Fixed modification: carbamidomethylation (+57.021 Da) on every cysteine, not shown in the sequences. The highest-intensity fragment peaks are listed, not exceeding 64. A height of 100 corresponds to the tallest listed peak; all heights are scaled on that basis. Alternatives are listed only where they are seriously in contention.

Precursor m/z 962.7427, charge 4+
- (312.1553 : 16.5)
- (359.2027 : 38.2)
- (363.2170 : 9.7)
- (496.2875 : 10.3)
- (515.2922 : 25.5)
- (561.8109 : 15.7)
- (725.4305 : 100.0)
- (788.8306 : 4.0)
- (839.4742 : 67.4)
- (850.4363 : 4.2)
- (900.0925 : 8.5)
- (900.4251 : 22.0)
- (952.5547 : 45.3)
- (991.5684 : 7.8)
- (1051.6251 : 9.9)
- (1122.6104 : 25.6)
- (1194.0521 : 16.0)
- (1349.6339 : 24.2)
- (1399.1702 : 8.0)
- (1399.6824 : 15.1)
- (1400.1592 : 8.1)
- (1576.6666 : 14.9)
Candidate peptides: {"HGNKGVVSVIMPVEDMPHDAN[Deamidated]GTPVDVVLNPLGVPSR": "moderate, 70%"}
Explained peaks:
| m/z | ion |
|---|---|
| 312.16 | PVD internal |
| 359.20 | y3 |
| 363.22 | y7^2 |
| 496.29 | b10^2 |
| 515.29 | y5 |
| 561.81 | b11^2 |
| 725.43 | y7 |
| 839.47 | y8 |
| 900.09 | b26^3 |
| 900.43 | b26^3 M+1 |
| 952.55 | y9 |
| 991.57 | b10 |
| 1051.63 | y10 |
| 1122.61 | b11 |
| 1194.05 | b23^2 |
| 1349.63 | b26^2 |
| 1399.17 | b27^2 |
| 1399.68 | b27^2 M+1 |

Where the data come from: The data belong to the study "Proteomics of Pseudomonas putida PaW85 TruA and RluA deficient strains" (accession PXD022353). Species: Pseudomonas putida KT2440. The proteins were cleaved with trypsin. The instrument was LTQ Orbitrap XL.